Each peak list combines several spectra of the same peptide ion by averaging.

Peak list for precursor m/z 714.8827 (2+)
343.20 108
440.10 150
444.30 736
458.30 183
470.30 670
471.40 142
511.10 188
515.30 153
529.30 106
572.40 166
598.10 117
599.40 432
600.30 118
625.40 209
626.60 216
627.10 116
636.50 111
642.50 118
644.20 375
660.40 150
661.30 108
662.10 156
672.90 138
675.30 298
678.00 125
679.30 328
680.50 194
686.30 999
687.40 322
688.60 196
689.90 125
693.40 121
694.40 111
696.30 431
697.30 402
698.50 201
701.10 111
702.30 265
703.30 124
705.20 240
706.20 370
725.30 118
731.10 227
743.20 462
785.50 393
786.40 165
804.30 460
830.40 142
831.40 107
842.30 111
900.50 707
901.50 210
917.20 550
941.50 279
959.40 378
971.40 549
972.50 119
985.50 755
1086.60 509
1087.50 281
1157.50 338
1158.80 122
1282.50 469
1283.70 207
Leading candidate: TGLADADVSEPLIK
Probability correct: 0.99
Modified residues: none | Formula: C62H105N15O23 | Intensity explained: 54% | Taxon: Schizosaccharomyces pombe | Residues whose order the peaks leave open: T1-L3, P11-I13
Peaks accounted for: y6 at 686.30 | y8 at 900.50 | y4 at 470.30 | y9 at 971.40 | y10 at 1086.60 | b13 at 1282.50 | b8 at 743.20 | y5 at 599.40 | y7 at 785.50 | b10 at 959.40 | b7 at 644.20 | prec-H2O++ at 706.20 | y11 at 1157.50 | y6 isotope at 687.40 | y10 isotope at 1087.50 | b10-H2O at 941.50 | y8 isotope at 901.50 | b13 isotope at 1283.70 | b6-H2O at 511.10 | b5 at 458.30 | y7 isotope at 786.40 | b5-H2O at 440.10 | y4 isotope at 471.40 | b9 at 830.40 | y9 isotope at 972.50 | b8-H2O at 725.30 | y5 isotope at 600.30 | b4 at 343.20 | b6 at 529.30

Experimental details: Sample: Schizosaccharomyces pombe. Fragmentation type: CID. Low-resolution MS/MS; allow 0.5 m/z on fragment masses.